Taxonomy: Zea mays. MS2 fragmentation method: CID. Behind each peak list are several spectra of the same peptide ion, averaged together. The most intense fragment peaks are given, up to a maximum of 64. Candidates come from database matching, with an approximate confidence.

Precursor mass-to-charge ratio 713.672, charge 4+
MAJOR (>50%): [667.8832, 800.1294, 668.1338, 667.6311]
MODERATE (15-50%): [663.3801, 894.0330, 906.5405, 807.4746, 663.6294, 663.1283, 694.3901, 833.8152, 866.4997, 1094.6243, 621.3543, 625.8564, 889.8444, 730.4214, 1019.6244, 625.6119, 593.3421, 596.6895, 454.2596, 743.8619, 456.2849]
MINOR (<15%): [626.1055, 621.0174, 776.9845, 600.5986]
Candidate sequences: {"LAPATPLSSNLPHLVALHLVLTHPAIR": "probable, 90%"}
PTMs: none
Chemical formula: C132H219N37O33
Calculated monoisotopic mass: 2850.6596 Da
Matched intensity: 69%
Ion assignments: b(5) = 454.2596, y(4) = 456.2849, y(5) = 593.3421, y(25)++++ = 667.6311, y(25)++++ isotope = 667.8832, y(25)++++ 2nd isotope = 668.1338, y(6) = 694.3901, y(14)++ = 776.9845, y(22)+++ = 800.1294, y(7) = 807.4746, y(23)+++ = 833.8152, y(25)+++ = 889.8444, y(16)++ = 894.0330, y(8) = 906.5405, y(9) = 1019.6244, y(20)++ = 1094.6243